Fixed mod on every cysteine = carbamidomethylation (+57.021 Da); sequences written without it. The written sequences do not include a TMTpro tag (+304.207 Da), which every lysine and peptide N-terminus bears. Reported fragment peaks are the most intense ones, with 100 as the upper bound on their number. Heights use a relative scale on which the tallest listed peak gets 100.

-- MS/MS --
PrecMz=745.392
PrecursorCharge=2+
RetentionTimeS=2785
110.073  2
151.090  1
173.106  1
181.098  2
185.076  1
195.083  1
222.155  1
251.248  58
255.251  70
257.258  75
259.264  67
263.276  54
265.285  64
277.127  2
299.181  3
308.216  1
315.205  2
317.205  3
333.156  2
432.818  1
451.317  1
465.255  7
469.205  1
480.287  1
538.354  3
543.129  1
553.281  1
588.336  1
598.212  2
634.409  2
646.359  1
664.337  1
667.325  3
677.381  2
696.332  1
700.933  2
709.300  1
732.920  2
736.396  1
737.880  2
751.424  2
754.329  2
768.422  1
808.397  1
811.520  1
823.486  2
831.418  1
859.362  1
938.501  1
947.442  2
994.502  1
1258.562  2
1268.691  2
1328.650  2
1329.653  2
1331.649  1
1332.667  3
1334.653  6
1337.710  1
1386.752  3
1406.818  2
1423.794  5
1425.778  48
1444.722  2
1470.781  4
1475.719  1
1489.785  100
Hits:
- CSDSTPSK	0.90
Calculated mass: 1488.7739 Da
Bonds covered: 5 of 7
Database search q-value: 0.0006
Protein: Centromere protein M (Cenpm, G3IBR2)
Position in protein: 171-178
Protein's organism: Cricetulus griseus
Measured neutral mass: 1488.769 Da
Residues whose order the peaks leave open: C1-S2, T5-P6
Annotation:
451.32  y1
538.35  y2
736.40  p-18(2+)
754.33  b4
823.49  y5
938.50  y6

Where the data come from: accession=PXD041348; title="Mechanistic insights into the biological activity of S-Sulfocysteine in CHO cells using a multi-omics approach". Source organism: Cricetulus griseus. Sample details: run type: fraction series; strain: CHO-K1 GS; material: cells; extract: tryptic peptides, high pH reversed-phase fraction; fraction: fraction 2. The protein sample was treated with trypsin for digestion. Instrument for these spectra: timsTOF Pro.